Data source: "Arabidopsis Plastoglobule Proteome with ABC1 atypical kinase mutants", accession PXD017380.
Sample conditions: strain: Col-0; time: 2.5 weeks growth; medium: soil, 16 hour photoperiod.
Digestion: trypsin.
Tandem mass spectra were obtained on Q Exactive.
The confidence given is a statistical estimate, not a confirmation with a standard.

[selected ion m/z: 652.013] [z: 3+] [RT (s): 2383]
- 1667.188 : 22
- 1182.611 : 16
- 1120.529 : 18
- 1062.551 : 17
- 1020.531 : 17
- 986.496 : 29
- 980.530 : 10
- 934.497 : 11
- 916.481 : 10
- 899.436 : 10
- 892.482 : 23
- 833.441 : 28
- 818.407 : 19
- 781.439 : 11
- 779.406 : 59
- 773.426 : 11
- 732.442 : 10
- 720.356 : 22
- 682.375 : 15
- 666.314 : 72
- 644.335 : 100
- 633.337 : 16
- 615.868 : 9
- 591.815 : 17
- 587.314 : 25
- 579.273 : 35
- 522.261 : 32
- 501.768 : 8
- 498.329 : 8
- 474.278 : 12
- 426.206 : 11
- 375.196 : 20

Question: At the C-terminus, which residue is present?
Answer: K (lysine).

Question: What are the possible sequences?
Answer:
1. SLDKFELTQLLSGPYDK | almost certain

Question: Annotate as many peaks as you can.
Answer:
- 501.768: y9-H2O^2
- 522.261: y4
- 579.273: y5
- 666.314: y6
- 720.356: b6
- 779.406: y7
- 833.441: b7
- 892.482: y8
- 916.481: b8-H2O
- 934.497: b8
- 1020.531: y9
- 1062.551: b9